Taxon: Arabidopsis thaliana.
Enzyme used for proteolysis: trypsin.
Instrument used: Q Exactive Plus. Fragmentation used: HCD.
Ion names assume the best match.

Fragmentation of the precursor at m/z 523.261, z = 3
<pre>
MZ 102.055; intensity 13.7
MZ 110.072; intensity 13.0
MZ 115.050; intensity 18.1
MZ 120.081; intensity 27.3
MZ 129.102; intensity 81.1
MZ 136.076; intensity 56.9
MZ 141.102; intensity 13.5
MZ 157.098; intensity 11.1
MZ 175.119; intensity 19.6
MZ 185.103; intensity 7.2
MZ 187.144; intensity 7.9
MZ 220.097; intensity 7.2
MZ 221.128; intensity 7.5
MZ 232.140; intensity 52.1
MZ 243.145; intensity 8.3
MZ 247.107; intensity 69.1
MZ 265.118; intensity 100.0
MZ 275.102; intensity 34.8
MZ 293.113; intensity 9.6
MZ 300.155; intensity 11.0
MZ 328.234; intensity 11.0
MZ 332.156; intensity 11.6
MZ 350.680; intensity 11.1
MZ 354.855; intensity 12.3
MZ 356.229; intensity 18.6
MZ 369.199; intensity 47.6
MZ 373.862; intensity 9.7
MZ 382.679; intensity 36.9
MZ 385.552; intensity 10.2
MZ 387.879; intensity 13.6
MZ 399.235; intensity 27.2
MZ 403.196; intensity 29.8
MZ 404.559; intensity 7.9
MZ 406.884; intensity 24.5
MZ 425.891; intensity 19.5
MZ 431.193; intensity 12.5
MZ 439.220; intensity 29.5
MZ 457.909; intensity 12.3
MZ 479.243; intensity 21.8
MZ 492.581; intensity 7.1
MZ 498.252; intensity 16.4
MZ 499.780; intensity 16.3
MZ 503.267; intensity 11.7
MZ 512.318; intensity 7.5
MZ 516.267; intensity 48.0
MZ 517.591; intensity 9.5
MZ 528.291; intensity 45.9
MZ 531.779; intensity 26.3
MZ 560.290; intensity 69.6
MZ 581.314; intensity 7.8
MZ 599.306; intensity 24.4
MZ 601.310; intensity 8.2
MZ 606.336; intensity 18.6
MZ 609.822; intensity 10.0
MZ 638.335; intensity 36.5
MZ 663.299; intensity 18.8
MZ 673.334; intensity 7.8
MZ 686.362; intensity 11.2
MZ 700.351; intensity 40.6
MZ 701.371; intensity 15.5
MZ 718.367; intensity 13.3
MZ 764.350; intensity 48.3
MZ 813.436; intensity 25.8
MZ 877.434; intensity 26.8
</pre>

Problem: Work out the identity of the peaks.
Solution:
m/z 102.055: a1
m/z 110.072: Imm-H
m/z 120.081: Imm-F
m/z 129.102: internal GV-CO
m/z 136.076: Imm-Y
m/z 157.098: internal GV
m/z 175.119: y1
m/z 185.103: y3++
m/z 232.140: y2
m/z 265.118: a2
m/z 275.102: b2-H2O
m/z 293.113: b2
m/z 300.155: y5-CH4SO++
m/z 328.234: internal K(+114.04)L-CO
m/z 332.156: y5++
m/z 350.680: y6-CH4SO++
m/z 356.229: internal K(+114.04)L
m/z 369.199: y3
m/z 382.679: y6++
m/z 399.235: internal GVK(+114.04)
m/z 406.884: y9+++
m/z 425.891: y10+++
m/z 431.193: b4-H2O
m/z 439.220: y7++
m/z 512.318: internal GVK(+114.04)L
m/z 516.267: y4
m/z 528.291: y8-CH4SO++
m/z 560.290: y8++
m/z 599.306: y5-CH4SO
m/z 601.310: y9-NH3++
m/z 606.336: y10-CH4SO++
m/z 609.822: y9++
m/z 638.335: y10++
m/z 663.299: y5
m/z 673.334: b5-H2O
m/z 700.351: y6-CH4SO
m/z 764.350: y6
m/z 813.436: y7-CH4SO
m/z 877.434: y7

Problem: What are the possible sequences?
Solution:
1. EYGVK(+114.04)LTM(+15.99)FHGR (almost certain)